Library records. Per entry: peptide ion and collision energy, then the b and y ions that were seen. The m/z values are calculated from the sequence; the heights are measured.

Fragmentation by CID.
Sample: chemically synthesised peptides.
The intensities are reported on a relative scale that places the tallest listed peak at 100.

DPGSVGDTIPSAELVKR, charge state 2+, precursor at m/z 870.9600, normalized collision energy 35
Mz=270.108, ab=1, label=b3 / Mz=303.214, ab=1, label=y2 / Mz=357.140, ab=1, label=b4 / Mz=402.282, ab=1, label=y3 / Mz=450.269, ab=1, label=y8++ / Mz=456.209, ab=3, label=b5 / Mz=513.230, ab=4, label=b6 / Mz=515.366, ab=2, label=y4 / Mz=557.335, ab=2, label=y10++ / Mz=628.257, ab=3, label=b7 /
Mz=643.359, ab=2, label=y12++ / Mz=644.409, ab=1, label=y5 / Mz=692.893, ab=3, label=y13++ / Mz=715.446, ab=1, label=y6 / Mz=729.305, ab=3, label=b8 / Mz=736.409, ab=3, label=y14++ / Mz=764.920, ab=8, label=y15++ / Mz=802.478, ab=1, label=y7 / Mz=813.446, ab=100, label=y16++ / Mz=842.389, ab=12, label=b9 /
Mz=899.531, ab=28, label=y8 / Mz=939.442, ab=1, label=b10 / Mz=1012.615, ab=4, label=y9 / Mz=1026.474, ab=1, label=b11 / Mz=1097.511, ab=1, label=b12 / Mz=1113.663, ab=7, label=y10 / Mz=1226.554, ab=1, label=b13 / Mz=1228.690, ab=2, label=y11 / Mz=1285.711, ab=8, label=y12 / Mz=1339.638, ab=1, label=b14 /
Mz=1384.779, ab=1, label=y13 / Mz=1438.706, ab=1, label=b15 / Mz=1471.812, ab=1, label=y14 / Mz=1528.833, ab=1, label=y15 / Mz=1566.801, ab=1, label=b16

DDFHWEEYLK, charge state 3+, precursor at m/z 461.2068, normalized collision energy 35
Mz=147.113, ab=3, label=y1 / Mz=212.134, ab=1, label=y3++ / Mz=231.061, ab=18, label=b2 / Mz=258.098, ab=1, label=b4++ / Mz=260.197, ab=4, label=y2 / Mz=341.176, ab=1, label=y5++ / Mz=351.138, ab=1, label=b5++ / Mz=378.130, ab=2, label=b3 / Mz=415.659, ab=8, label=b6++ / Mz=423.260, ab=18, label=y3 /
Mz=434.216, ab=21, label=y6++ / Mz=480.180, ab=2, label=b7++ / Mz=502.745, ab=16, label=y7++ / Mz=515.188, ab=3, label=b4 / Mz=552.303, ab=19, label=y4 / Mz=561.712, ab=5, label=b8++ / Mz=576.280, ab=100, label=y8++ / Mz=618.254, ab=4, label=b9++ / Mz=633.793, ab=15, label=y9++ / Mz=681.345, ab=2, label=y5 /
Mz=701.268, ab=1, label=b5 / Mz=830.310, ab=1, label=b6 / Mz=867.425, ab=3, label=y6 / Mz=959.353, ab=1, label=b7 / Mz=1122.416, ab=1, label=b8

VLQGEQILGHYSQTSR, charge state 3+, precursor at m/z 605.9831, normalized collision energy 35
Mz=175.119, ab=1, label=y1 / Mz=213.160, ab=12, label=b2 / Mz=246.132, ab=1, label=y4++ / Mz=262.151, ab=1, label=y2 / Mz=341.218, ab=9, label=b3 / Mz=363.199, ab=1, label=y3 / Mz=371.180, ab=1, label=y6++ / Mz=398.240, ab=1, label=b4 / Mz=439.709, ab=2, label=y7++ / Mz=468.220, ab=28, label=y8++ /
Mz=491.257, ab=3, label=y4 / Mz=524.762, ab=5, label=y9++ / Mz=527.282, ab=1, label=b5 / Mz=538.298, ab=2, label=b10++ / Mz=578.289, ab=4, label=y5 / Mz=581.304, ab=2, label=y10++ / Mz=619.830, ab=1, label=b11++ / Mz=645.333, ab=5, label=y11++ / Mz=655.341, ab=1, label=b6 / Mz=663.346, ab=1, label=b12++ /
Mz=709.855, ab=5, label=y12++ / Mz=727.375, ab=1, label=b13++ / Mz=738.365, ab=81, label=y13++ / Mz=741.353, ab=3, label=y6 / Mz=768.425, ab=2, label=b7 / Mz=777.899, ab=1, label=b14++ / Mz=802.395, ab=100, label=y14++ / Mz=821.415, ab=1, label=b15++ / Mz=858.937, ab=14, label=y15++ / Mz=878.411, ab=1, label=y7 /
Mz=881.509, ab=5, label=b8 / Mz=935.433, ab=1, label=y8 / Mz=938.531, ab=1, label=b9 / Mz=1048.517, ab=1, label=y9 / Mz=1075.589, ab=1, label=b10 / Mz=1161.601, ab=1, label=y10 / Mz=1289.660, ab=1, label=y11 / Mz=1325.685, ab=1, label=b12 / Mz=1418.702, ab=1, label=y12

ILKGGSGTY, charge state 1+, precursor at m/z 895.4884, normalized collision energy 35
Mz=283.129, ab=2, label=y2 / Mz=340.150, ab=1, label=y3 / Mz=355.270, ab=4, label=b3 / Mz=412.292, ab=10, label=b4 / Mz=427.182, ab=1, label=y4 / Mz=469.313, ab=10, label=b5 / Mz=484.204, ab=1, label=y5 / Mz=541.225, ab=13, label=y6 / Mz=556.345, ab=17, label=b6 / Mz=613.367, ab=15, label=b7 /
Mz=669.320, ab=100, label=y7 / Mz=714.414, ab=47, label=b8 / Mz=782.404, ab=14, label=y8

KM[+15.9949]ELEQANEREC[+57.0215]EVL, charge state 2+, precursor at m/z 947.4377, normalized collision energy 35
Mz=276.138, ab=1, label=b2 / Mz=360.213, ab=1, label=y3 / Mz=405.180, ab=2, label=b3 / Mz=423.705, ab=1, label=b7++ / Mz=518.264, ab=2, label=b4 / Mz=520.244, ab=3, label=y4 / Mz=545.248, ab=1, label=b9++ / Mz=560.259, ab=1, label=y9++ / Mz=624.288, ab=2, label=y10++ / Mz=647.307, ab=13, label=b5 /
Mz=649.286, ab=2, label=y5 / Mz=687.820, ab=4, label=b11++ / Mz=745.351, ab=3, label=y12++ / Mz=767.835, ab=13, label=b12++ / Mz=775.365, ab=4, label=b6 / Mz=805.387, ab=17, label=y6 / Mz=809.872, ab=3, label=y13++ / Mz=832.356, ab=41, label=b13++ / Mz=846.403, ab=6, label=b7 / Mz=881.890, ab=100, label=b14++ /
Mz=883.390, ab=22, label=y14++ / Mz=934.430, ab=5, label=y7

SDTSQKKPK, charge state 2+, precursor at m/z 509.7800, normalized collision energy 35
Mz=147.113, ab=1, label=y1 / Mz=244.166, ab=2, label=y2 / Mz=304.114, ab=4, label=b3 / Mz=372.261, ab=4, label=y3 / Mz=388.201, ab=2, label=b7++ / Mz=391.146, ab=2, label=b4 / Mz=408.751, ab=15, label=y7++ / Mz=500.355, ab=100, label=y4 / Mz=519.205, ab=2, label=b5 / Mz=628.414, ab=4, label=y5 /
Mz=647.299, ab=1, label=b6 / Mz=715.446, ab=5, label=y6 / Mz=775.394, ab=7, label=b7 / Mz=816.494, ab=2, label=y7 / Mz=872.447, ab=1, label=b8

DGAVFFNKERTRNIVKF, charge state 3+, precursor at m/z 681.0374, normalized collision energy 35
Mz=197.128, ab=1, label=y3++ / Mz=244.093, ab=13, label=b3 / Mz=294.181, ab=6, label=y2 / Mz=343.161, ab=5, label=b4 / Mz=393.250, ab=2, label=y3 / Mz=439.266, ab=1, label=y7++ / Mz=440.222, ab=1, label=b8++ / Mz=490.230, ab=2, label=b5 / Mz=504.743, ab=1, label=b9++ / Mz=506.334, ab=1, label=y4 /
Mz=517.317, ab=5, label=y8++ / Mz=581.838, ab=5, label=y9++ / Mz=582.793, ab=1, label=b10++ / Mz=620.377, ab=23, label=y5 / Mz=633.317, ab=3, label=b11++ / Mz=637.298, ab=7, label=b6 / Mz=645.886, ab=5, label=y10++ / Mz=702.907, ab=16, label=y11++ / Mz=711.368, ab=3, label=b12++ / Mz=751.341, ab=1, label=b7 /
Mz=768.389, ab=50, label=b13++ / Mz=776.441, ab=29, label=y12++ / Mz=776.478, ab=29, label=y6 / Mz=824.931, ab=14, label=b14++ / Mz=849.976, ab=100, label=y13++ / Mz=874.466, ab=43, label=b15++ / Mz=877.525, ab=4, label=y7 / Mz=879.436, ab=2, label=b8 / Mz=899.510, ab=73, label=y14++ / Mz=935.028, ab=11, label=y15++ /
Mz=938.513, ab=57, label=b16++ / Mz=963.539, ab=1, label=y16++ / Mz=1008.479, ab=2, label=b9 / Mz=1033.626, ab=1, label=y8 / Mz=1162.669, ab=1, label=y9 / Mz=1164.580, ab=1, label=b10 / Mz=1265.627, ab=1, label=b11 / Mz=1290.764, ab=1, label=y10 / Mz=1404.807, ab=1, label=y11 / Mz=1535.771, ab=1, label=b13

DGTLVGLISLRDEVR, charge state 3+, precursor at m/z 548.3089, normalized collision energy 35
Mz=173.056, ab=1, label=b2 / Mz=175.119, ab=1, label=y1 / Mz=274.103, ab=8, label=b3 / Mz=274.187, ab=8, label=y2 / Mz=337.683, ab=1, label=y5++ / Mz=387.187, ab=3, label=b4 / Mz=394.225, ab=2, label=y6++ / Mz=403.230, ab=1, label=y3 / Mz=437.741, ab=5, label=y7++ / Mz=486.256, ab=11, label=b5 /
Mz=494.283, ab=8, label=y8++ / Mz=518.257, ab=1, label=y4 / Mz=550.825, ab=1, label=y9++ / Mz=563.335, ab=1, label=b11++ / Mz=579.336, ab=100, label=y10++ / Mz=620.848, ab=1, label=b12++ / Mz=628.870, ab=58, label=y11++ / Mz=656.361, ab=1, label=b7 / Mz=685.370, ab=21, label=b13++ / Mz=685.412, ab=21, label=y12++ /
Mz=735.936, ab=6, label=y13++ / Mz=764.446, ab=1, label=y14++ / Mz=769.445, ab=2, label=b8 / Mz=787.442, ab=1, label=y6 / Mz=856.477, ab=1, label=b9 / Mz=874.474, ab=1, label=y7 / Mz=969.562, ab=1, label=b10 / Mz=987.558, ab=1, label=y8 / Mz=1100.642, ab=1, label=y9

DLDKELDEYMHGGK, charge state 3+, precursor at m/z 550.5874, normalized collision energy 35
Mz=199.611, ab=2, label=y4++ / Mz=204.134, ab=1, label=y2 / Mz=229.118, ab=7, label=b2 / Mz=261.156, ab=10, label=y3 / Mz=265.131, ab=3, label=y5++ / Mz=301.145, ab=1, label=b5++ / Mz=344.145, ab=3, label=b3 / Mz=346.663, ab=10, label=y6++ / Mz=357.687, ab=1, label=b6++ / Mz=398.215, ab=18, label=y4 /
Mz=411.184, ab=19, label=y7++ / Mz=415.201, ab=1, label=b7++ / Mz=468.698, ab=7, label=y8++ / Mz=472.240, ab=2, label=b4 / Mz=479.722, ab=1, label=b8++ / Mz=525.240, ab=10, label=y9++ / Mz=529.255, ab=30, label=y5 / Mz=561.253, ab=1, label=b9++ / Mz=589.761, ab=8, label=y10++ / Mz=601.283, ab=14, label=b5 /
Mz=626.774, ab=1, label=b10++ / Mz=653.808, ab=24, label=y11++ / Mz=692.318, ab=21, label=y6 / Mz=695.303, ab=8, label=b11++ / Mz=711.322, ab=100, label=y12++ / Mz=714.367, ab=7, label=b6 / Mz=723.814, ab=3, label=b12++ / Mz=752.325, ab=3, label=b13++ / Mz=767.864, ab=1, label=y13++ / Mz=821.361, ab=10, label=y7 /
Mz=829.394, ab=24, label=b7 / Mz=936.388, ab=5, label=y8 / Mz=958.436, ab=13, label=b8 / Mz=1049.472, ab=2, label=y9 / Mz=1121.500, ab=5, label=b9 / Mz=1178.515, ab=2, label=y10 / Mz=1252.540, ab=2, label=b10

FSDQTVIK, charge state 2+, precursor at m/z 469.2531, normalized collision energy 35
Mz=147.113, ab=9, label=y1 / Mz=235.108, ab=32, label=b2 / Mz=260.197, ab=13, label=y2 / Mz=294.689, ab=1, label=y5++ / Mz=350.135, ab=4, label=b3 / Mz=352.203, ab=1, label=y6++ / Mz=359.265, ab=6, label=y3 / Mz=395.719, ab=1, label=y7++ / Mz=460.313, ab=100, label=y4 / Mz=478.193, ab=2, label=b4 /
Mz=579.241, ab=2, label=b5 / Mz=588.372, ab=12, label=y5 / Mz=678.309, ab=7, label=b6 / Mz=703.398, ab=96, label=y6 / Mz=790.430, ab=44, label=y7 / Mz=791.393, ab=23, label=b7

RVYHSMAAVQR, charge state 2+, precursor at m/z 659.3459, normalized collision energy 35
Mz=256.177, ab=6, label=b2 / Mz=272.664, ab=6, label=y5++ / Mz=303.178, ab=9, label=y2 / Mz=322.169, ab=20, label=b5++ / Mz=338.184, ab=29, label=y6++ / Mz=381.700, ab=2, label=y7++ / Mz=387.689, ab=15, label=b6++ / Mz=402.246, ab=14, label=y3 / Mz=419.240, ab=7, label=b3 / Mz=423.208, ab=83, label=b7++ /
Mz=450.229, ab=27, label=y8++ / Mz=458.727, ab=78, label=b8++ / Mz=473.283, ab=15, label=y4 / Mz=508.261, ab=16, label=b9++ / Mz=531.761, ab=10, label=y9++ / Mz=544.320, ab=32, label=y5 / Mz=556.299, ab=27, label=b4 / Mz=572.290, ab=25, label=b10++ / Mz=581.295, ab=27, label=y10++ / Mz=643.331, ab=20, label=b5 /
Mz=675.361, ab=23, label=y6 / Mz=762.393, ab=57, label=y7 / Mz=774.372, ab=18, label=b6 / Mz=845.409, ab=26, label=b7 / Mz=899.452, ab=51, label=y8 / Mz=916.446, ab=57, label=b8 / Mz=1015.514, ab=84, label=b9 / Mz=1062.515, ab=57, label=y9 / Mz=1143.573, ab=100, label=b10 / Mz=1161.583, ab=69, label=y10

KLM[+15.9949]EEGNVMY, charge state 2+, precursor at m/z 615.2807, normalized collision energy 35
Mz=182.081, ab=7, label=y1 / Mz=242.186, ab=1, label=b2 / Mz=313.122, ab=29, label=y2 / Mz=324.157, ab=1, label=b5++ / Mz=352.668, ab=1, label=b6++ / Mz=389.222, ab=4, label=b3 / Mz=409.689, ab=1, label=b7++ / Mz=412.190, ab=2, label=y3 / Mz=459.223, ab=36, label=b8++ / Mz=518.264, ab=3, label=b4 /
Mz=524.744, ab=62, label=b9++ / Mz=526.233, ab=1, label=y4 / Mz=583.254, ab=6, label=y5 / Mz=647.307, ab=5, label=b5 / Mz=704.328, ab=2, label=b6 / Mz=712.297, ab=2, label=y6 / Mz=818.371, ab=9, label=b7 / Mz=841.340, ab=3, label=y7 / Mz=917.440, ab=100, label=b8 / Mz=988.375, ab=1, label=y8 /
Mz=1048.480, ab=46, label=b9 / Mz=1101.459, ab=1, label=y9

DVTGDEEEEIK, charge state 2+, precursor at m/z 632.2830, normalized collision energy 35
Mz=215.103, ab=7, label=b2 / Mz=260.197, ab=4, label=y2 / Mz=316.150, ab=7, label=b3 / Mz=324.166, ab=1, label=y5++ / Mz=373.172, ab=1, label=b4 / Mz=388.687, ab=1, label=y6++ / Mz=389.239, ab=3, label=y3 / Mz=446.201, ab=1, label=y7++ / Mz=474.711, ab=1, label=y8++ / Mz=488.199, ab=3, label=b5 /
Mz=518.282, ab=6, label=y4 / Mz=525.235, ab=100, label=y9++ / Mz=574.770, ab=2, label=y10++ / Mz=617.241, ab=1, label=b6 / Mz=647.325, ab=7, label=y5 / Mz=746.284, ab=3, label=b7 / Mz=776.367, ab=10, label=y6 / Mz=875.326, ab=3, label=b8 / Mz=891.394, ab=11, label=y7 / Mz=948.416, ab=34, label=y8 /
Mz=1004.369, ab=4, label=b9 / Mz=1049.463, ab=53, label=y9 / Mz=1117.453, ab=10, label=b10 / Mz=1148.532, ab=1, label=y10

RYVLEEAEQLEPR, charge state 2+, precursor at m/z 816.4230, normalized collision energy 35
Mz=272.172, ab=40, label=y2 / Mz=320.172, ab=1, label=b2 / Mz=386.203, ab=1, label=y6++ / Mz=395.708, ab=1, label=b6++ / Mz=401.214, ab=2, label=y3 / Mz=419.240, ab=1, label=b3 / Mz=431.227, ab=1, label=b7++ / Mz=486.243, ab=1, label=y8++ / Mz=495.748, ab=1, label=b8++ / Mz=514.298, ab=2, label=y4 /
Mz=532.324, ab=3, label=b4 / Mz=559.777, ab=1, label=b9++ / Mz=607.307, ab=1, label=y10++ / Mz=616.320, ab=2, label=b10++ / Mz=642.357, ab=21, label=y5 / Mz=661.367, ab=15, label=b5 / Mz=680.841, ab=1, label=b11++ / Mz=729.367, ab=1, label=b12++ / Mz=738.372, ab=1, label=y12++ / Mz=771.400, ab=7, label=y6 /
Mz=790.409, ab=18, label=b6 / Mz=842.437, ab=18, label=y7 / Mz=861.446, ab=6, label=b7 / Mz=971.479, ab=18, label=y8 / Mz=990.489, ab=28, label=b8 / Mz=1100.522, ab=5, label=y9 / Mz=1118.548, ab=9, label=b9 / Mz=1213.606, ab=5, label=y10 / Mz=1231.632, ab=9, label=b10 / Mz=1312.674, ab=7, label=y11 /
Mz=1360.674, ab=100, label=b11 / Mz=1457.727, ab=3, label=b12 / Mz=1475.738, ab=12, label=y12